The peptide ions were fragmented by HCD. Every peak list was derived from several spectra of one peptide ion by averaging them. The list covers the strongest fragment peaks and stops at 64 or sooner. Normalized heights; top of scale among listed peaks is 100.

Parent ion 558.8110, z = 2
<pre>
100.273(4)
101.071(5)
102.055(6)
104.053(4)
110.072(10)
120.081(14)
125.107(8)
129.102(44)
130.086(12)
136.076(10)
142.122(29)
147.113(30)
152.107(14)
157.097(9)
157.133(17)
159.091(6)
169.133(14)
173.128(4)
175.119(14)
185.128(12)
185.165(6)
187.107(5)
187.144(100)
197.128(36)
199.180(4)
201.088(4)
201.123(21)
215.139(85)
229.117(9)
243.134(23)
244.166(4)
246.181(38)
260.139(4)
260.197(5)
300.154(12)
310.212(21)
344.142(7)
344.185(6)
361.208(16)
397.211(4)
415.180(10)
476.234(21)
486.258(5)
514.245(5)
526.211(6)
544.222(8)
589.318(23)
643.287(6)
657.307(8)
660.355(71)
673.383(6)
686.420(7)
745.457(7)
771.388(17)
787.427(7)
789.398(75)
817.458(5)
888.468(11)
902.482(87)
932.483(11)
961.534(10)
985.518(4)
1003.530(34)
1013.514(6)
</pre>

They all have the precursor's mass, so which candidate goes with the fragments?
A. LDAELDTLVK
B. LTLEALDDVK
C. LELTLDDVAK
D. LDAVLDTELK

B, which is LTLEALDDVK. b and y ions with a match: 8 for A, 10 for B, 4 for C and 7 for D.

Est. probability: 99%
Peak assignments:
147.11  y1
246.18  y2
361.21  y3
476.23  y4
589.32  y5
660.36  y6
789.40  y7
902.48  y8
1003.53  y9
215.14  b2
129.10  y1-H2O
130.09  y1-NH3
344.19  y3-NH3
771.39  y7-H2O
985.52  y9-H2O
197.13  b2-H2O
310.21  b3-H2O
187.14  a2
157.13  internal AL-CO
185.13  internal AL
201.09  internal EA
201.12  internal LD-CO
229.12  internal LD
243.13  internal LE
300.15  internal ALD
344.14  internal LDD
415.18  internal ALDD
102.06  immonium E